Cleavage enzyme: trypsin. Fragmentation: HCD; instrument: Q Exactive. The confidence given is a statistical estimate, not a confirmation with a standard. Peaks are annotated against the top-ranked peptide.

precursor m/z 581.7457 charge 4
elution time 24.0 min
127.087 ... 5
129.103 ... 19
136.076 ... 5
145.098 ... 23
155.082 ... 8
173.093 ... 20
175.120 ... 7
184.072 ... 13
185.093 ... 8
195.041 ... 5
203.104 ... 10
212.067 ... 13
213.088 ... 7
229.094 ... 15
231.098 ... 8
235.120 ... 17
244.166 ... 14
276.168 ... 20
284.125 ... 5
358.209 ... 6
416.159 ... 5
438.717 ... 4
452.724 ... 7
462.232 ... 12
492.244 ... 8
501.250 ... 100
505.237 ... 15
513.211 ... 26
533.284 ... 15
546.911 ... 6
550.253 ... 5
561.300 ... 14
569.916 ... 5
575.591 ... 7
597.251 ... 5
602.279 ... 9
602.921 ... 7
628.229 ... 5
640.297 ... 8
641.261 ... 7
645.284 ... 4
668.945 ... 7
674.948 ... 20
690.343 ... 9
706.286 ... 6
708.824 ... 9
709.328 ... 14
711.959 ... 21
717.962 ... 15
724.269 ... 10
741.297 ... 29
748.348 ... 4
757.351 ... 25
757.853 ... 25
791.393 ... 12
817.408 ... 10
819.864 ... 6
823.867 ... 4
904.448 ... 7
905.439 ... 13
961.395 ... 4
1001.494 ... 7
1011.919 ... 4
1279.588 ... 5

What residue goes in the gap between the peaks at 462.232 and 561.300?
The match is valine (V): gap 99.068, residue mass 99.068.

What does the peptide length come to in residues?
Length: 20 residues.

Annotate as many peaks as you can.
| m/z | ion |
|---|---|
| 175.120 | y1 |
| 276.168 | y2 |
| 462.232 | y4 |
| 561.300 | y5 |
| 690.343 | y6 |
| 791.393 | y7 |
| 905.439 | y8 |
| 645.284 | y11^2+ |
| 709.328 | y12^2+ |
| 823.867 | y14^2+ |
| 602.921 | y15^3+ |
| 961.395 | y16^2+ |
| 641.261 | y16^3+ |
| 1011.919 | y17^2+ |
| 674.948 | y17^3+ |
| 717.962 | y18^3+ |
| 173.093 | b2 |
| 155.082 | b2-H2O |
| 284.125 | b3-H2O |
| 145.098 | a2 |

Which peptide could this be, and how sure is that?
ATETDC[+57.0215]NDKC[+57.0215]SHNTEVGETR
Posterior probability: 99%